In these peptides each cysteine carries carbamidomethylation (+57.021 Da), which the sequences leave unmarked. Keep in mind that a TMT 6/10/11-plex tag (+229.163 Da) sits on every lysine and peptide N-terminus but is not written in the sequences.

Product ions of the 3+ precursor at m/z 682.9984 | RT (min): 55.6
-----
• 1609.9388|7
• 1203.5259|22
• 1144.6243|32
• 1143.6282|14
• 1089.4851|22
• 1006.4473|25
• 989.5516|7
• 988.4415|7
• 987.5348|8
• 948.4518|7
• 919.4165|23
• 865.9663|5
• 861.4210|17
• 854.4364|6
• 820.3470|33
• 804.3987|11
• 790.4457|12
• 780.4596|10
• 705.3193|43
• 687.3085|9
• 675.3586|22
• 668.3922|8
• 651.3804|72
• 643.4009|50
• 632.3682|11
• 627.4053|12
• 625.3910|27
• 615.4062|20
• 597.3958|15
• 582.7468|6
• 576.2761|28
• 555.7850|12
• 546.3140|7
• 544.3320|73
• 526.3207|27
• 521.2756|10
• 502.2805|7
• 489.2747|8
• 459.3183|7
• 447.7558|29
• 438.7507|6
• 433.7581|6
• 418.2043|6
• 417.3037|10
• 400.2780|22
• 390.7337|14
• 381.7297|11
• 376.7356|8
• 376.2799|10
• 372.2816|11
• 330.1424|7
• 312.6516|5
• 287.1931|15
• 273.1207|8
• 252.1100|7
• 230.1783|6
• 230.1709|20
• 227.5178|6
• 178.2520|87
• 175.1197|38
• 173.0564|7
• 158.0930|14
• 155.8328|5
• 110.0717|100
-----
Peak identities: no ion series assigned
Match: unknown
Precursor neutral mass: 2045.973 Da

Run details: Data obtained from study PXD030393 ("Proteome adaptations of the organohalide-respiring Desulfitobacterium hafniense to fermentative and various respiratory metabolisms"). organism=Desulfitobacterium hafniense DCB-2. Conditions of this sample: strain: DCB-2; material: cells; extract: OFF-Gel peptide fraction; fraction: 02. Digestion: trypsin. The fragmentation method was HCD, and the measurements were made on Orbitrap Fusion Lumos.